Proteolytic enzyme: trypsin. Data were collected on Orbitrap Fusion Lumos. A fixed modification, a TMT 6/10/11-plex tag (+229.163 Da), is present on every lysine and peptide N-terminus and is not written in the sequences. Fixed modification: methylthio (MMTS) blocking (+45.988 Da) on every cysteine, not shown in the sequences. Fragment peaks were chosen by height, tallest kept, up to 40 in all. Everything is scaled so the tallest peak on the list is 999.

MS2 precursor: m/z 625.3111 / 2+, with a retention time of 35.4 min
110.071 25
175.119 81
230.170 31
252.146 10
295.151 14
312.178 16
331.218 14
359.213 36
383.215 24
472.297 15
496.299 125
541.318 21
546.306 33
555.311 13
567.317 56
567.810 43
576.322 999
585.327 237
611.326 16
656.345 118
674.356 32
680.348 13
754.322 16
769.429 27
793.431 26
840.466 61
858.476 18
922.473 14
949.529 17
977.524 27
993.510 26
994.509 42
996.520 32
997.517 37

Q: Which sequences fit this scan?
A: ELS[+79.9663]DIAHR, 0.99

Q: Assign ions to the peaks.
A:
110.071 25 imm. H
175.119 81 y1
230.170 31 whole tag
252.146 10 ?
295.151 14 y2-NH3
312.178 16 y2
331.218 14 a1
359.213 36 b1
383.215 24 y3
472.297 15 b2
496.299 125 y4
541.318 21 b3-H3PO4
546.306 33 ?
555.311 13 ?
567.317 56 ?
567.810 43 ?
576.322 999 precursor-H3PO4++
585.327 237 ?
611.326 16 y5
656.345 118 b4-H3PO4
674.356 32 ?
680.348 13 y6-H3PO4
754.322 16 b4
769.429 27 b5-H3PO4
793.431 26 y7-H3PO4
840.466 61 b6-H3PO4
858.476 18 ?
922.473 14 ?
949.529 17 ?
977.524 27 b7-H3PO4
993.510 26 ?
994.509 42 ?
996.520 32 ?
997.517 37 ?